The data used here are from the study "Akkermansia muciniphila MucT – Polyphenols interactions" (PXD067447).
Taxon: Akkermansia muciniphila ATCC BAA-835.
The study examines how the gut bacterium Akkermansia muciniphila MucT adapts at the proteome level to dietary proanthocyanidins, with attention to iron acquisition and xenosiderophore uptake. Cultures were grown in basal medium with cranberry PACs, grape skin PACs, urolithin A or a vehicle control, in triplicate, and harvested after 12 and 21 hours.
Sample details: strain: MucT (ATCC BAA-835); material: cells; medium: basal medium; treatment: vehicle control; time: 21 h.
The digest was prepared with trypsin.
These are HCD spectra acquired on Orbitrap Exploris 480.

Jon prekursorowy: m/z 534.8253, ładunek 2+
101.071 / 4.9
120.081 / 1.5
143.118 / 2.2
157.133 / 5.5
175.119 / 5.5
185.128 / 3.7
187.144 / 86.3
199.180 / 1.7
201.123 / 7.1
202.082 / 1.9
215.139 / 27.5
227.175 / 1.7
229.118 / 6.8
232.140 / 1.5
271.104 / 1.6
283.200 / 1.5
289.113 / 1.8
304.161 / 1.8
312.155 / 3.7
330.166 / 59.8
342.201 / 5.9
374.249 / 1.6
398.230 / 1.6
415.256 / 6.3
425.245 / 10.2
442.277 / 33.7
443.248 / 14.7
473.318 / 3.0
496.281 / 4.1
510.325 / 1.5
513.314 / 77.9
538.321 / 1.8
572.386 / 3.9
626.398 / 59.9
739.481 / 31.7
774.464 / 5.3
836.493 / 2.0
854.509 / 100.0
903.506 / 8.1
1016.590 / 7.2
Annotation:
mz,ion
175.119,y1
187.144,a2
199.180,int LI-CO
201.123,int LD-CO
215.139,b2
227.175,int LI
229.118,int LD
232.140,y2
312.155,b3-H2O
330.166,b3
342.201,int LDL
415.256,a4
442.277,y4
443.248,b4
513.314,y5
538.321,b5-H2O
626.398,y6
739.481,y7
836.493,y8-H2O
854.509,y8
Rank 1: TLDLIAPIGR (confident)
PTMs: none; Formula: C48H85N13O14; Share of listed intensity explained: 88%; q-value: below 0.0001; Species: Akkermansia muciniphila; Precursor neutral mass: 1067.636 Da; Stretches of unproven order: T1-L2, P7-I8
Probably mixed in: LASNSLLECVVVAKR [z=3] - b2 185.128, y3 374.249, y4 473.318, y5 572.386, y7 774.464, y8 903.506, y9 1016.590